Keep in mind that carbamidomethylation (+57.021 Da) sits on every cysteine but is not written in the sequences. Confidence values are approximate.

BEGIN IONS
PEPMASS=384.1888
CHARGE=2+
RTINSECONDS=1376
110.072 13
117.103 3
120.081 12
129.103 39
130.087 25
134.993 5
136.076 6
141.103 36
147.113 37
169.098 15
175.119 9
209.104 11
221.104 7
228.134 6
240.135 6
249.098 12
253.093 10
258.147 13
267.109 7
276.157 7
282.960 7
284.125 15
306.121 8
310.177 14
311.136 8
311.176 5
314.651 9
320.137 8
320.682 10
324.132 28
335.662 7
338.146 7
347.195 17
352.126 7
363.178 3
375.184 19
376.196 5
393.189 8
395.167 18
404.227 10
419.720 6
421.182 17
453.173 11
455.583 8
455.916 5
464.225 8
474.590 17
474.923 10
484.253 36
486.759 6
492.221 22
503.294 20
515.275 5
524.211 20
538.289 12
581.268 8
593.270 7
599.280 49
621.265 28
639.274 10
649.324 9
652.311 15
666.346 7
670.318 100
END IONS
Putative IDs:
1. PADHAEK (99%)
PTMs: none | Molecular formula: C32H50N10O12 | Theoretical neutral mass: 766.3610 Da | Explained intensity: 69% | From protein: WW domain-containing adapter protein with coiled-coil (WAC, Q9BTA9) | Protein positions: 575-581 | Protein's organism: Homo sapiens | Precursor neutral mass: 766.363 Da | Stretches of unproven order: none
Fragment annotation: 147.113: y1; 276.157: y2; 347.195: y3; 484.253: y4; 599.280: y5; 670.318: y6; 335.662: y6++; 169.098: b2; 284.125: b3; 421.182: b4; 492.221: b5; 621.265: b6; 311.136: b6++; 129.103: y1-H2O; 130.087: y1-NH3; 258.147: y2-H2O; 581.268: y5-H2O; 652.311: y6-H2O; 141.103: a2; 393.189: a4; 464.225: a5; 593.270: a6; 375.184: precursor-H2O++; 209.104: internal-HA; 253.093: internal-DH; 320.137: internal-HAE-H2O; 324.132: internal-ADH; 338.146: internal-HAE; 395.167: internal-ADHA; 453.173: internal-DHAE; 110.072: imm. H

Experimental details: The specimen is from Homo sapiens. How were the ions fragmented? By HCD.